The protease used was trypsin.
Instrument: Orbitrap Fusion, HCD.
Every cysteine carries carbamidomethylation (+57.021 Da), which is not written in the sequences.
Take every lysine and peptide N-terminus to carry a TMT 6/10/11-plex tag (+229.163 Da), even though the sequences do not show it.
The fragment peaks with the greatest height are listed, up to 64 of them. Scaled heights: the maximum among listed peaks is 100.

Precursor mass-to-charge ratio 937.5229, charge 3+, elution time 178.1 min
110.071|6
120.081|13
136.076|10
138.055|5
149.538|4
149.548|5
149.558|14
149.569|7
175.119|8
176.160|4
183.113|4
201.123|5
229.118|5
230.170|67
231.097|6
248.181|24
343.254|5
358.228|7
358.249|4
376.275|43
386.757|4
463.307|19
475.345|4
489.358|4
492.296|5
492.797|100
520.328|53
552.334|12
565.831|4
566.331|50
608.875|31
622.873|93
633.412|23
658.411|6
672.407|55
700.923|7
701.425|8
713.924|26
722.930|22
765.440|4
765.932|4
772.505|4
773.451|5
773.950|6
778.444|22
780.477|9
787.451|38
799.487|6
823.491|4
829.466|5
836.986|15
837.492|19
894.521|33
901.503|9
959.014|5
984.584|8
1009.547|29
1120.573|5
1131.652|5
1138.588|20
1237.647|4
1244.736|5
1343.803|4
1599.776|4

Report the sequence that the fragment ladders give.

Precursor neutral mass is 2809.547 Da (m/z 937.5229, charge state 3+).

The y series goes from the C-terminus, and its starting value is water plus a proton (19.018):
y1 376.275: +357.257 = K(+229.16)
y2 463.307: +87.032 = S
y3 520.328: +57.021 = G
y4 633.412: +113.084 = L/I
y5 780.477: +147.065 = F
y(n) 894.521: +114.044 = perhaps N, or G + G
y(n) 1009.547: +115.026 = perhaps D
y(n) 1138.588: +129.041 = E
From the final y ion to the full peptide (MH+): 1671.97 = residues not identified by this step

Stepping through the b ions from the N-terminus, beginning from a proton (1.007):
b1 358.228: +357.221 = Q with the terminal +229.16
b3 772.505: +414.277 = tentatively G + K(+229.16), order unknown
b5 984.584: +212.079 = tentatively D + P, order unknown
b6 1131.652: +147.068 = F
b7 1244.736: +113.084 = L/I
b8 1343.803: +99.067 = V

Given the precursor mass, the b ion at 1343.803 and the y ion at 1138.588 break bonds that are 329.17 apart: residues not identified by this step

These steps get as far as Q{414.277}{212.079}FLV{329.17}E{115.026}{114.044}FLGSK, leaving the gaps open. I and L are not distinguished.

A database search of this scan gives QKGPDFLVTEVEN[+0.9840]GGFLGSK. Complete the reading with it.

414.277: K[+229.1629]G, 414.279 by calculation
212.079: PD, 212.080 by calculation
329.17: TEV, 329.159 by calculation
115.026: N[+0.9840], 115.027 by calculation
114.044: GG, 114.043 by calculation
Total: 2809.547 Da calculated, 2809.547 Da from the precursor.

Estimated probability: 99%
Annotation:
376.275  y(1)
463.307  y(2)
520.328  y(3)
633.412  y(4)
780.477  y(5)
894.521  y(7)
1009.547  y(8)
1138.588  y(9)
358.228  b(1)
358.249  b(2)^2
772.505  b(3)
386.757  b(3)^2
984.584  b(5)
492.797  b(5)^2
1131.652  b(6)
566.331  b(6)^2
1244.736  b(7)
622.873  b(7)^2
1343.803  b(8)
672.407  b(8)^2
722.930  b(9)^2
787.451  b(10)^2
836.986  b(11)^2
901.503  b(12)^2
959.014  b(13)^2
1120.573  y(9)-18
713.924  b(9)-18^2
778.444  b(10)-18^2
183.113  int VT-18
201.123  int VT
229.118  int EV
231.097  int TE
120.081  F immonium
230.170  intact tag
837.492  b(11)^2 13C